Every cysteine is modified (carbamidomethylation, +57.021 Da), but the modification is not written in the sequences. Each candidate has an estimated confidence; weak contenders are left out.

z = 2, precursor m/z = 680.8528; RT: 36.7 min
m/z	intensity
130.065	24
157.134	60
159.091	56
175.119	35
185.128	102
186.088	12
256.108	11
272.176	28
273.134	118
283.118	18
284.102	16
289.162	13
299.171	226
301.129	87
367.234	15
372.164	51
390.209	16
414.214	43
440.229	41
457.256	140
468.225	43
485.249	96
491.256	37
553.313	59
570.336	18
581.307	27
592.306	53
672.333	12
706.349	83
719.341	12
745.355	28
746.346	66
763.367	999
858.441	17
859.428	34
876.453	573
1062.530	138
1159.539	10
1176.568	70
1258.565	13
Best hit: LANWIGNTTTNR (confidence 99%)
Formula: C58H93N19O19; Calculated monoisotopic mass: 1359.6895 Da; Precursor error: +1.1 ppm; Residues whose order the peaks leave open: L1-A2
Fragment annotation:
  175.12 y1
  289.16 y2
  390.21 y3
  491.26 y4
  592.31 y5
  706.35 y6
  763.37 y7
  876.45 y8
  1062.53 y9
  1176.57 y10
  185.13 b2
  299.17 b3
  485.25 b4
  745.36 y7-H2O
  746.35 y7-NH3
  858.44 y8-H2O
  859.43 y8-NH3
  1159.54 y10-NH3
  468.23 b4-NH3
  581.31 b5-NH3
  157.13 a2
  457.26 a4
  672.33 precursor-NH3 2+
  186.09 internal AN
  273.13 internal NW-CO
  301.13 internal NW
  372.16 internal ANW
  414.21 internal NWI
  159.09 imm W

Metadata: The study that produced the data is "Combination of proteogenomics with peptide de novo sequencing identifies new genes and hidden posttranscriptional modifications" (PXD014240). The analysed material came from Sordaria macrospora. Sample details: strain: R19027 (wild type); genotype: wild type; genome: PRJNA391581; material: mycelium; time: 7 days; medium: BMM liquid medium; method: trypsin digestion, pH 8. Proteolytic enzyme: trypsin.